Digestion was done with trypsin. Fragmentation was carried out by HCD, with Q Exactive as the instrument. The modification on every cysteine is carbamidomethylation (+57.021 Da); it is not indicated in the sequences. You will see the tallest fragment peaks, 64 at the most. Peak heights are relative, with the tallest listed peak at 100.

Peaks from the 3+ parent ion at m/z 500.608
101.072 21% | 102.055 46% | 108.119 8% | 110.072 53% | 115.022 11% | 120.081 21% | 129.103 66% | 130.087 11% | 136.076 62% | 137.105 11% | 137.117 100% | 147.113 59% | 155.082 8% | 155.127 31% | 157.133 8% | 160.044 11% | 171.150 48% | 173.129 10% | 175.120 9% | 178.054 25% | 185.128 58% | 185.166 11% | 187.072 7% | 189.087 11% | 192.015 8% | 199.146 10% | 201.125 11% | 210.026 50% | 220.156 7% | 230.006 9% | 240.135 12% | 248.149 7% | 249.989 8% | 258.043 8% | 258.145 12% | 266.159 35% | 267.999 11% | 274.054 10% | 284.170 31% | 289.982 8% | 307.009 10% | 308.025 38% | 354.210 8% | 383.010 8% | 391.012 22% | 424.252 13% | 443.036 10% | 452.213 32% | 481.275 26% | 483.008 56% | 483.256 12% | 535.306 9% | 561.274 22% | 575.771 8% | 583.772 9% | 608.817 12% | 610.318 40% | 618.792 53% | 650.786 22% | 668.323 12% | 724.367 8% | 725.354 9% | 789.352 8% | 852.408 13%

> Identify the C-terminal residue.
It is lysine (K).

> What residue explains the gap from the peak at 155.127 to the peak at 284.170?
The gap is 129.043, which matches glutamate (E), residue mass 129.043.

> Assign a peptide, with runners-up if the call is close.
{"R[+10.0083]GSIGENQIK[+8.0142]DEK[+8.0142]": "near certain"}

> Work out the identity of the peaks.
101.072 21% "imm Q" | 102.055 46% "imm E" | 108.119 8% "?" | 110.072 53% "?" | 115.022 11% "?" | 120.081 21% "?" | 129.103 66% "?" | 130.087 11% "?" | 136.076 62% "?" | 137.105 11% "?" | 137.117 100% "y1-H2O+" | 147.113 59% "?" | 155.082 8% "?" | 155.127 31% "y1+" | 157.133 8% "?" | 160.044 11% "?" | 171.150 48% "?" | 173.129 10% "?" | 175.120 9% "?" | 178.054 25% "?" | 185.128 58% "?" | 185.166 11% "?" | 187.072 7% "?" | 189.087 11% "?" | 192.015 8% "?" | 199.146 10% "?" | 201.125 11% "?" | 210.026 50% "?" | 220.156 7% "?" | 230.006 9% "?" | 240.135 12% "?" | 248.149 7% "?" | 249.989 8% "?" | 258.043 8% "?" | 258.145 12% "?" | 266.159 35% "y2-H2O+" | 267.999 11% "?" | 274.054 10% "?" | 284.170 31% "y2+" | 289.982 8% "?" | 307.009 10% "?" | 308.025 38% "?" | 354.210 8% "?" | 383.010 8% "?" | 391.012 22% "?" | 424.252 13% "b4+" | 443.036 10% "?" | 452.213 32% "?" | 481.275 26% "b5+" | 483.008 56% "?" | 483.256 12% "b9++" | 535.306 9% "y4+" | 561.274 22% "?" | 575.771 8% "?" | 583.772 9% "?" | 608.817 12% "b11++" | 610.318 40% "b6+" | 618.792 53% "?" | 650.786 22% "?" | 668.323 12% "?" | 724.367 8% "b7+" | 725.354 9% "?" | 789.352 8% "?" | 852.408 13% "?"

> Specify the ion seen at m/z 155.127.
m/z: 155.127 | Ion: y1+ | Description: the last residue (K), charge 1+

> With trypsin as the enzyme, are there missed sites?
None.

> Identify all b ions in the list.
b4, b5, b6, b7, b9 and b11.